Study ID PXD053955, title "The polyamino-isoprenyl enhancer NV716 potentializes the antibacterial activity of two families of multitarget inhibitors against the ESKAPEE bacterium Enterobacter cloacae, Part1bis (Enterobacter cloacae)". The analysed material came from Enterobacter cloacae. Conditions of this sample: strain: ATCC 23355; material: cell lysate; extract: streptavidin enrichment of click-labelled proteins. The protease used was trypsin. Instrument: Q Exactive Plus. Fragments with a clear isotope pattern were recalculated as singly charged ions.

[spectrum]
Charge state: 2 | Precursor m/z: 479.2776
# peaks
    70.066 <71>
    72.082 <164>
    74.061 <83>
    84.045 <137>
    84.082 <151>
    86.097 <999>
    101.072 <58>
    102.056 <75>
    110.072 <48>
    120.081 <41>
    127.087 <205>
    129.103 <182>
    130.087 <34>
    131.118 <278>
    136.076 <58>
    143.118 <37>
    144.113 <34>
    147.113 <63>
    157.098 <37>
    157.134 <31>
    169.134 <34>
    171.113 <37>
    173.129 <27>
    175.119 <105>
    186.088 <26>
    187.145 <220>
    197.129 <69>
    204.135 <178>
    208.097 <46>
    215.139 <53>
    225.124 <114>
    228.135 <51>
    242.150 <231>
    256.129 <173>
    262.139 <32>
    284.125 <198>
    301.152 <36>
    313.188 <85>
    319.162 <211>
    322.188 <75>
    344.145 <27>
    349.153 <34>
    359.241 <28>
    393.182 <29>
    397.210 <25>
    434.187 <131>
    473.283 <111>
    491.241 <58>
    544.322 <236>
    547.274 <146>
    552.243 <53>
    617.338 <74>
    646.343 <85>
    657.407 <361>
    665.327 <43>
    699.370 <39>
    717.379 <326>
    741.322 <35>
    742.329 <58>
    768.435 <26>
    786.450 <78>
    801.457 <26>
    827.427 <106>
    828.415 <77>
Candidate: K[Carbamyl]ELANAIR
Assignment confidence: fairly high
Runners-up: none
Elemental formula: C40H72N14O13
Monoisotopic mass: 956.5403 Da
Error: +0.3 ppm
Backbone bonds with an ion: 6 of 7
Identified fragments: imm. E-H2O at 84.045; imm. L/I at 86.097; imm. E at 102.056; a1 at 144.113; y1 at 175.119; b2-NH3 at 284.125; b2 at 301.152; y3 at 359.241; b3-NH3 at 397.210; y4 at 473.283; y5 at 544.322; y6 at 657.407; y7-H2O at 768.435; y7 at 786.450